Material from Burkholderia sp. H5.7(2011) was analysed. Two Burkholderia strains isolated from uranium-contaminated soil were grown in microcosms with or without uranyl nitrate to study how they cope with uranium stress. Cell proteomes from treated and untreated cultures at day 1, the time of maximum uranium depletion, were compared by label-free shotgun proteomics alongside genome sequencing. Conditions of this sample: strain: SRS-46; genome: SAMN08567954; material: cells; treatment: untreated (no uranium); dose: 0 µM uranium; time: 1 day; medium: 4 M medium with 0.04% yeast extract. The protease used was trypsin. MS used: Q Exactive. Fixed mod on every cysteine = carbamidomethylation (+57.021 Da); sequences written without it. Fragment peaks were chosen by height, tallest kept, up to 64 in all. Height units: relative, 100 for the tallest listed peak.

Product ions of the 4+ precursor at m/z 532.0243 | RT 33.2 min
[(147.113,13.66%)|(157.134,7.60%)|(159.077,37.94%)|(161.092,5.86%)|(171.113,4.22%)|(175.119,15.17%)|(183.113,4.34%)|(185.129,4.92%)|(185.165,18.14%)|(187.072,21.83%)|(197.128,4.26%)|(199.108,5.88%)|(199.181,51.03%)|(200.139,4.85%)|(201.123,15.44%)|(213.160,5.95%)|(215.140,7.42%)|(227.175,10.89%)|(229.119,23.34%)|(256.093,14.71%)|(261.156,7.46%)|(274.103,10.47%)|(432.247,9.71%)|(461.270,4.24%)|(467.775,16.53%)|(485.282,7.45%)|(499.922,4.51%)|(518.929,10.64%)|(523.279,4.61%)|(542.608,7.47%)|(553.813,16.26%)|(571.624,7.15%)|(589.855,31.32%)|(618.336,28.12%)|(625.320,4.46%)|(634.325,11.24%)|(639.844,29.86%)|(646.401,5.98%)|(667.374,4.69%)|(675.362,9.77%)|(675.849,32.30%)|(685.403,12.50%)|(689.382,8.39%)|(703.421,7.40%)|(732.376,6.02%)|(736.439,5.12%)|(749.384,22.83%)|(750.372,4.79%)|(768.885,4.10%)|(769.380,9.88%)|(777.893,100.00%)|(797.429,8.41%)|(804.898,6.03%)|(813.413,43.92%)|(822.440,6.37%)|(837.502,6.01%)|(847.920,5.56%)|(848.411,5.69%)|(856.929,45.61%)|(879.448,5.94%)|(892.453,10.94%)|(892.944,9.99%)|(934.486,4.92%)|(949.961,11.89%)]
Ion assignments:
159.077,internal AS
175.119,y1
187.072,internal DA
199.181,a2
201.123,internal ID-28
227.175,b2
229.119,internal ID
256.093,internal DAS-18
274.103,internal DAS
485.282,y8(2+)
499.922,y12(3+)
518.929,y13(3+)
542.608,y14(3+)
553.813,y9(2+)
571.624,y15(3+)
618.336,y10(2+)
675.849,y11(2+)
685.403,y6
749.384,y12(2+)
768.885,y13-18(2+)
769.380,b14(2+)
777.893,y13(2+)
804.898,y14-17(2+)
813.413,y14(2+)
847.920,y15-18(2+)
848.411,y15-17(2+)
856.929,y15(2+)
892.453,y16(2+)
949.961,y17(2+)
Peptide call: IIDASAGFDEHQRPSVNIR, almost certain
Chemical formula: C91H145N29O30 | Bonds covered: 13 of 18 | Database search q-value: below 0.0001 | Measured neutral mass: 2124.068 Da | Stretches of unproven order: Q12-R13, S15-I18